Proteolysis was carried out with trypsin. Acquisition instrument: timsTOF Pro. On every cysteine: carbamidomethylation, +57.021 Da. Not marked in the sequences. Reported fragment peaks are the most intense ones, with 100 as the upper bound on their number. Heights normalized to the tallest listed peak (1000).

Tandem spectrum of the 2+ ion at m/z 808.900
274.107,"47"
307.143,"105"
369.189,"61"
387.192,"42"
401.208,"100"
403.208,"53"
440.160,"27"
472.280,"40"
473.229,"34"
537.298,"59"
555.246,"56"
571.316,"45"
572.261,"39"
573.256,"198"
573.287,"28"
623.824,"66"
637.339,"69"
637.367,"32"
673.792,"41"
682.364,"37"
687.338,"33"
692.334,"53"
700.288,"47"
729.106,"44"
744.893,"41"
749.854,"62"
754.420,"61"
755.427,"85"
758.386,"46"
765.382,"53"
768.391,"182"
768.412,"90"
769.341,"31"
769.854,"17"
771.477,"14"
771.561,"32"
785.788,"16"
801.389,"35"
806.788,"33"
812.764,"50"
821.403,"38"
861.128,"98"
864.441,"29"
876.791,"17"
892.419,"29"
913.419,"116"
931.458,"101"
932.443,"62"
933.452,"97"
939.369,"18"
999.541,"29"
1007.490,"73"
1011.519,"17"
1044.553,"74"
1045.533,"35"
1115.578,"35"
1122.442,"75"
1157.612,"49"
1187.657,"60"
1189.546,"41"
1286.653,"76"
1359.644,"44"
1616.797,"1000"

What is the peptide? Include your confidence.
SGEGELIYSSGDKFK (secure)

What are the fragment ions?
{"274.107": "b3", "537.298": "y4", "555.246": "b6-H2O", "573.256": "b6", "765.382": "y14^2+", "768.391": "y7", "931.458": "y8", "1044.553": "y9", "1157.612": "y10", "1286.653": "y11", "1616.797": "precursor"}

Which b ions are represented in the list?
b3 and b6.

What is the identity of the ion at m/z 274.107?
At m/z 274.107 the ion is b3, which denotes the first 3 residues (SGE), charge 1+.

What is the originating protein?
MORN repeat-containing protein 1, putative (PBANKA_0515200, A0A509AEB3), residues 253 to 267.